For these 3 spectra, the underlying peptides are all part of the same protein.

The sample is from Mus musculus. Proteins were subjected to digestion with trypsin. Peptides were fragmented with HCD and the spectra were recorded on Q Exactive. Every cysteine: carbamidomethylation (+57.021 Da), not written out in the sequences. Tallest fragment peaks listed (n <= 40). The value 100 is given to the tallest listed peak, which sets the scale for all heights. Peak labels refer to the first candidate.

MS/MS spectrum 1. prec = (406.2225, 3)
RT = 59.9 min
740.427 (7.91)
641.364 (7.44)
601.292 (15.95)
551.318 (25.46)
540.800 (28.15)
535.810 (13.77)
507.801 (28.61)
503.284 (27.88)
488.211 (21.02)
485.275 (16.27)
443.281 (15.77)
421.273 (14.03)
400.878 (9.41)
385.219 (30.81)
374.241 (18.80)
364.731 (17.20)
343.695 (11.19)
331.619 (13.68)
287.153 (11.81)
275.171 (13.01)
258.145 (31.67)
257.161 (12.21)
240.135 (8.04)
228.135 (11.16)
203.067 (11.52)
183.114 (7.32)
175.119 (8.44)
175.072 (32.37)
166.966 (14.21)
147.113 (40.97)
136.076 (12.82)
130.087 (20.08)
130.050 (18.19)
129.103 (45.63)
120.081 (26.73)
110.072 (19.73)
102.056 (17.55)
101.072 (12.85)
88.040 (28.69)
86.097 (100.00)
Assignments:
147.113 → y1
275.171 → y2
374.241 → y3
503.284 → y4
443.281 → y7^2
507.801 → y8^2
551.318 → y9^2
203.067 → b2
488.211 → b4
601.292 → b5
129.103 → y1-H2O
130.087 → y1-NH3
257.161 → y2-H2O
258.145 → y2-NH3
485.275 → y4-H2O
88.040 → a1
175.072 → a2
228.135 → int VQ
86.097 → immonium L/I
101.072 → immonium Q
102.056 → immonium E
Putative peptide: DSERLLEVQK (0.99)

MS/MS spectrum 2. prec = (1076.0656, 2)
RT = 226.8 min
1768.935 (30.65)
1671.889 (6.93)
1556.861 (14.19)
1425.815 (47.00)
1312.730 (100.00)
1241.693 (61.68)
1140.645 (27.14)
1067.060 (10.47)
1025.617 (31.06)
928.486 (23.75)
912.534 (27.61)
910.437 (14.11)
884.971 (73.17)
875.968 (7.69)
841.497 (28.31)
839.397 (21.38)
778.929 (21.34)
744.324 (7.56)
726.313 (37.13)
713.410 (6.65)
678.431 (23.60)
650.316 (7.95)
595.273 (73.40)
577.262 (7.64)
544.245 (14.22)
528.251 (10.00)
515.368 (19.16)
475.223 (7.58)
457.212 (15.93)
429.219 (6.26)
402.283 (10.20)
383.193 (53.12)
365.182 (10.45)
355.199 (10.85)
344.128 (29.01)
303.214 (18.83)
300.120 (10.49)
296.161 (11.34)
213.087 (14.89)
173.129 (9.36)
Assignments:
303.214 → y2
402.283 → y3
515.368 → y4
678.431 → y5
841.497 → y6
912.534 → y7
1025.617 → y8
1140.645 → y9
1241.693 → y10
1312.730 → y11
1425.815 → y12
713.410 → y12^2
1556.861 → y13
778.929 → y13^2
1671.889 → y14
1768.935 → y15
884.971 → y15^2
928.486 → y16^2
296.161 → b3
383.193 → b4
595.273 → b6
726.313 → b7
839.397 → b8
910.437 → b9
875.968 → y15-H2O^2
365.182 → b4-H2O
577.262 → b6-H2O
355.199 → a4
1067.060 → parent-H2O^2
213.087 → int PD
300.120 → int SPD
344.128 → int PDM
457.212 → int PDML
528.251 → int PDMLA
Putative peptide: [-17.0265]-QALSPDMLATDLAYYLVRK (0.99)

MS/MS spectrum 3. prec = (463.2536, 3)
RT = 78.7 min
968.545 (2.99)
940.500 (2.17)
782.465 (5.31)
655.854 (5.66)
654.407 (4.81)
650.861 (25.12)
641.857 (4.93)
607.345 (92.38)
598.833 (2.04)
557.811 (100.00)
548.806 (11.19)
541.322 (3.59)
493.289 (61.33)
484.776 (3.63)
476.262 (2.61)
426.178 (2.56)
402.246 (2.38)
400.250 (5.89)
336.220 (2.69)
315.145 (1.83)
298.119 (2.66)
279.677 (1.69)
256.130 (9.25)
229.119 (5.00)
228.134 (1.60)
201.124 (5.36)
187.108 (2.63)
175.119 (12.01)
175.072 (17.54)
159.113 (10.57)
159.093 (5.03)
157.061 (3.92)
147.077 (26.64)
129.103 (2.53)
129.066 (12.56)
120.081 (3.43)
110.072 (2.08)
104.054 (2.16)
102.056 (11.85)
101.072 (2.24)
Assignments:
175.119 → y1
402.246 → y3
279.677 → y4^2
336.220 → y5^2
400.250 → y6^2
493.289 → y7^2
557.811 → y8^2
607.345 → y9^2
650.861 → y10^2
175.072 → b2
541.322 → y4-NH3
654.407 → y5-NH3
782.465 → y6-NH3
968.545 → y7-NH3
484.776 → y7-NH3^2
548.806 → y8-H2O^2
598.833 → y9-NH3^2
641.857 → y10-H2O^2
157.061 → b2-H2O
256.130 → b3-H2O
147.077 → a2
159.113 → int SV-CO
187.108 → int SV
201.124 → int VE-CO
228.134 → int QV
229.119 → int VE
315.145 → int WQ
101.072 → immonium Q
102.056 → immonium E
159.093 → immonium W
Putative peptide: SSVEWQIRQVR (0.99)

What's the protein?
Argininosuccinate lyase (Asl, Q91YI0).

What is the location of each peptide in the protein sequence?
DSERLLEVQK (183-192), QALSPDMLATDLAYYLVRK (362-380), SSVEWQIRQVR (446-456).

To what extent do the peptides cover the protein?
Out of 464 residues, 40; that is 9%.